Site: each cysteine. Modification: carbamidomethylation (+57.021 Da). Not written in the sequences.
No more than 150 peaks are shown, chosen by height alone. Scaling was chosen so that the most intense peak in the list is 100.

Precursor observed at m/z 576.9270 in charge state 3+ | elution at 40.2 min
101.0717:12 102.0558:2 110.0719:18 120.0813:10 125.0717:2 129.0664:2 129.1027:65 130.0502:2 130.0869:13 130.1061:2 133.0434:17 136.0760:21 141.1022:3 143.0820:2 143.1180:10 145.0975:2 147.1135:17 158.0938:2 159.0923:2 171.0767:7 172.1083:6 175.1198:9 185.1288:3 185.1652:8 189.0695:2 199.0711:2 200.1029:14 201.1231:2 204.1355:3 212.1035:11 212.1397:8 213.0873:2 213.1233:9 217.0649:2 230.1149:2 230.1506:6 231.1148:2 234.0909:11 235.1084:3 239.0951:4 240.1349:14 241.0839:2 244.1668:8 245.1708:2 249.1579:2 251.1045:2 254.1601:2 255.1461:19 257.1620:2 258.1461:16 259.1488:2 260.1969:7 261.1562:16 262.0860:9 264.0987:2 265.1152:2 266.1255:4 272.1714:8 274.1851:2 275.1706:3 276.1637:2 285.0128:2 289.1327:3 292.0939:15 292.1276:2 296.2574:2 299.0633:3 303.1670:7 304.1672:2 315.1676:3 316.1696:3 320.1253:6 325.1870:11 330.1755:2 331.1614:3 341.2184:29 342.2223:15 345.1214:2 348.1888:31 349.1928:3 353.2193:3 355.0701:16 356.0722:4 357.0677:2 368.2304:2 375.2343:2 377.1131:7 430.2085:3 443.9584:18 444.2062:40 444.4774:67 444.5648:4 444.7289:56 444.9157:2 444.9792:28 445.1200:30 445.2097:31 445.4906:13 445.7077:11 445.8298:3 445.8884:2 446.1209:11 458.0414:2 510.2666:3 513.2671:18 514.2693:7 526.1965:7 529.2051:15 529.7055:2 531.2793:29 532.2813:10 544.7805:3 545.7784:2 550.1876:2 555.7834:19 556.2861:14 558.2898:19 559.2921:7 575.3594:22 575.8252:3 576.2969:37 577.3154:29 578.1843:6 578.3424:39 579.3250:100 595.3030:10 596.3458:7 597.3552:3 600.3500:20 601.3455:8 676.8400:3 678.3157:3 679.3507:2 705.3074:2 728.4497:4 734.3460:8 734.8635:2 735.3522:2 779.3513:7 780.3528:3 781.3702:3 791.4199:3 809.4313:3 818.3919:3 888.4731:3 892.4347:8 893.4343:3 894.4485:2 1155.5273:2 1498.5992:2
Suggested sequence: CTDYTAECKPQVTR (prob. 90%)
Modified residues: only the fixed ones
Monoisotopic mass: 1727.7607 Da
Precursor mass error: -0.9 ppm
Cleavages seen: 10 of 13
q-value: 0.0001
Protein's organism: Homo sapiens
Precursor neutral mass: 1727.759 Da
Termini: one end was not made by the enzyme
Order taken from the database: C1-T2, A6-E7, P10-Q11
Peaks accounted for: imm Q at 101.0717 | imm E at 102.0558 | a1 at 133.0434 | imm Y at 136.0760 | y1-NH3 at 158.0938 | y1 at 175.1198 | a2 at 234.0909 | b2 at 262.0860 | y2 at 276.1637 | y3 at 375.2343 | b3 at 377.1131 | y9++ at 544.7805 | y10++ at 595.3030 | y5 at 600.3500 | y11++ at 676.8400 | y6 at 728.4497 | y12++ at 734.3460 | y7 at 888.4731

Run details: Sample from Homo sapiens. Sample details: material: blood plasma; clinical group: intubated premature infant with lung injury. Digested with trypsin. Spectra from Q Exactive, fragmentation method HCD.